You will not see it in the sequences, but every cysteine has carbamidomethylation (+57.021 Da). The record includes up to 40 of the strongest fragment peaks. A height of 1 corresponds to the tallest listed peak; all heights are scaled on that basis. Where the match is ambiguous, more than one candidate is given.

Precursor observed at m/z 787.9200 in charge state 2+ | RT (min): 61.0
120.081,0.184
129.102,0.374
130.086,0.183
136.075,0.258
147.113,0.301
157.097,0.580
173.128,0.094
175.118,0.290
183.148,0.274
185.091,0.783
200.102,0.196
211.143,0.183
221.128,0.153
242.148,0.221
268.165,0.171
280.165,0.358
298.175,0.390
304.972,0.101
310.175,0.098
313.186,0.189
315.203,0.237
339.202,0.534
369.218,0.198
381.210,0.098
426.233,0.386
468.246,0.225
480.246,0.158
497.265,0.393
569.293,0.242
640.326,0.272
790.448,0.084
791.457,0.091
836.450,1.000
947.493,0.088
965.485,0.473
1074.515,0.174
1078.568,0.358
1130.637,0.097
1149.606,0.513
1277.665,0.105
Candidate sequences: {"SPLQAIEPVATSAYK": "high"}
PTMs: none; Elemental formula: C71H115N17O23; Precursor error: -6.2 ppm; Protein's organism: Mus musculus; Precursor neutral mass: 1573.825 Da; Residues whose order the peaks leave open: S1-P2, E7-P8
What each peak is:
* 129.102 = y1-H2O
* 130.086 = y1-NH3
* 136.075 = imm. Y
* 147.113 = y1
* 157.097 = a2
* 183.148 = PL-CO internal
* 185.091 = b2
* 200.102 = QA internal
* 211.143 = PL internal
* 242.148 = LQ internal
* 268.165 = PVA internal
* 280.165 = b3-H2O
* 298.175 = b3
* 310.175 = y2
* 313.186 = LQA internal
* 339.202 = PLQ internal
* 381.210 = y3
* 426.233 = b4
* 468.246 = y4
* 480.246 = b5-NH3
* 497.265 = b5
* 569.293 = y5
* 640.326 = y6
* 836.450 = b8
* 947.493 = y9-H2O
* 965.485 = y9
* 1078.568 = y10
* 1149.606 = y11
* 1277.665 = y12

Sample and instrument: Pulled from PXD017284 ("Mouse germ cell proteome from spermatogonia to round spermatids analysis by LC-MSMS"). Material from Mus musculus was analysed. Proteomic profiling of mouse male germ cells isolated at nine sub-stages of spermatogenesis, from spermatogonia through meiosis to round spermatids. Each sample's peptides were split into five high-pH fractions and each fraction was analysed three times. Cleavage enzyme: trypsin. These are HCD spectra acquired on Q Exactive HF.